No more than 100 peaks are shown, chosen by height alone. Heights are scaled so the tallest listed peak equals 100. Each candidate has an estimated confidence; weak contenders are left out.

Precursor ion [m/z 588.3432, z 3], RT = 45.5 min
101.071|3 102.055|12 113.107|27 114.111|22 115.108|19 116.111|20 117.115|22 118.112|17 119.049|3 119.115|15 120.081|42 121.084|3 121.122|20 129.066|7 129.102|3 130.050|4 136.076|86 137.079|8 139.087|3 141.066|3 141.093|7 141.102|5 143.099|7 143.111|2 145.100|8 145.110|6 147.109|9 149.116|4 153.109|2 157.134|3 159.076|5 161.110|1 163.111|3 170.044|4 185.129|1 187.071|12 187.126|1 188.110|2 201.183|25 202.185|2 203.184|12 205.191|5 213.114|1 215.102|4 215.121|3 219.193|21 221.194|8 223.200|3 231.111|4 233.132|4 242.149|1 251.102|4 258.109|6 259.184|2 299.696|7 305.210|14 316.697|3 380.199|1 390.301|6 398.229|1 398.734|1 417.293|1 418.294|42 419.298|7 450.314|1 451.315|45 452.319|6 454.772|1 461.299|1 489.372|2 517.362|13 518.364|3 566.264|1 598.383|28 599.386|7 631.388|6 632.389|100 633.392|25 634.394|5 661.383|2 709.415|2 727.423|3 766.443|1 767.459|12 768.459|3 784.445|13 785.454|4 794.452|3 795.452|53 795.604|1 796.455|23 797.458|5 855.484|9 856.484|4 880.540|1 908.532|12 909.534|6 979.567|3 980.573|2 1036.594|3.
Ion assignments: 101.071 [AG-CO internal], 102.055 [E immonium], 113.107 [tag reporter], 114.111 [tag reporter], 115.108 [tag reporter], 116.111 [tag reporter], 117.115 [tag reporter], 118.112 [tag reporter], 119.115 [tag reporter], 121.122 [tag reporter], 129.066 [AG internal], 136.076 [Y immonium], 137.079 [Y immonium iso1], 157.134 [LA-CO internal], 159.076 [GE-CO internal], 185.129 [LA internal], 187.071 [GE internal], 215.102 [VD internal], 242.149 [LAG internal], 258.109 [AGE internal], 299.696 [y2^2+], 305.210 [intact tag], 390.301 [a1], 418.294 [b1], 419.298 [b1 iso1], 451.315 [y1], 452.319 [y1 iso1], 489.372 [a2], 517.362 [b2], 518.364 [b2 iso1], 598.383 [y2], 599.386 [y2 iso1], 632.389 [b3], 633.392 [b3 iso1], 634.394 [b3 iso2], 709.415 [y3-H2O], 727.423 [y3], 766.443 [y4-H2O], 767.459 [a4], 768.459 [a4 iso1], 784.445 [y4], 785.454 [y4 iso1], 795.452 [b4], 796.455 [b4 iso1], 797.458 [b4 iso2], 855.484 [y5], 856.484 [y5 iso1], 880.540 [a5], 908.532 [b5], 909.534 [b5 iso1], 979.567 [b6], 980.573 [b6 iso1], 1036.594 [b7]
Proposed peptide: (+304.21)-IVDYLAGEFK(+304.21) (99%)
Modified residues: an iTRAQ 8-plex tag on the N-terminus and an iTRAQ 8-plex tag on K10 | Elemental formula: C69[13C]14H131N17[15N]2O22 | Theoretical neutral mass: 1762.0126 Da | Bond coverage: 9 of 9 | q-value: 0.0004 | Protein match: Chaperone protein DnaK (dnaK, B0JTZ6) | Neutral mass: 1762.008 Da

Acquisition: Origin (species): Microcystis aeruginosa. Experimental condition: strain: FACHB-905; material: cells; medium: BG-11 with varied phosphorus; time: 7 days; mixed conditions: phosphorus 5.4 mg/L (2 replicates), 0.054 mg/L (3 replicates), 0 mg/L (3 replicates); fraction: SCX fraction 5. Cleavage enzyme: trypsin. The mass spectrometer used was Q Exactive HF, with HCD as the fragmentation method.